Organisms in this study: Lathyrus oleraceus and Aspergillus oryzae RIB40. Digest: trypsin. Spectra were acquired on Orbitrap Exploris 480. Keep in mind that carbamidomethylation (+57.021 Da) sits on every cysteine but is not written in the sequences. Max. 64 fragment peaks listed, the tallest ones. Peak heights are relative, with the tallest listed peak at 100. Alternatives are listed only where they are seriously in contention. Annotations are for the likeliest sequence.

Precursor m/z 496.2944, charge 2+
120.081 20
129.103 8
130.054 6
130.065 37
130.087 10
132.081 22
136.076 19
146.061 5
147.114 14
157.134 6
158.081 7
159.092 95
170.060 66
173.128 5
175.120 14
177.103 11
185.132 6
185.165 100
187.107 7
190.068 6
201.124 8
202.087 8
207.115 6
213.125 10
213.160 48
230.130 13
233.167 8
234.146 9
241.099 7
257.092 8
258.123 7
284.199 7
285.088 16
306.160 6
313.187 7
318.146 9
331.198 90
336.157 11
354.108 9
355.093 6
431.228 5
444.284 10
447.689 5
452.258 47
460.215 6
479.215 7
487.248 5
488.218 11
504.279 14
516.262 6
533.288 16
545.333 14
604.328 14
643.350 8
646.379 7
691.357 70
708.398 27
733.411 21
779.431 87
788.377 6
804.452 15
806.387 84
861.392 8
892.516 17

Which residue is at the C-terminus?
The residue is lysine (K).

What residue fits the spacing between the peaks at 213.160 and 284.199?
A difference of 71.039 is observed; it matches alanine (A), residue mass 71.037.

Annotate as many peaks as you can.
{"a2+": 185.165, "y3+": 331.198, "y7+": 779.431, "b2+": 213.160, "y6+": 708.398, "Imm-Y": 136.076, "y8+": 892.516, "y5+": 545.333, "y1+": 147.114, "int AYT": 336.157, "y4+": 444.284, "y1-NH3+": 130.087, "int AYT-H2O": 318.146, "y2+": 234.146, "y1-H2O+": 129.103, "b3+": 284.199, "y3-H2O+": 313.187}

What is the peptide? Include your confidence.
  VLAYTLPSK (99%)

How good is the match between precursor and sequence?
The expected m/z is 496.2948, making the error -0.7 ppm.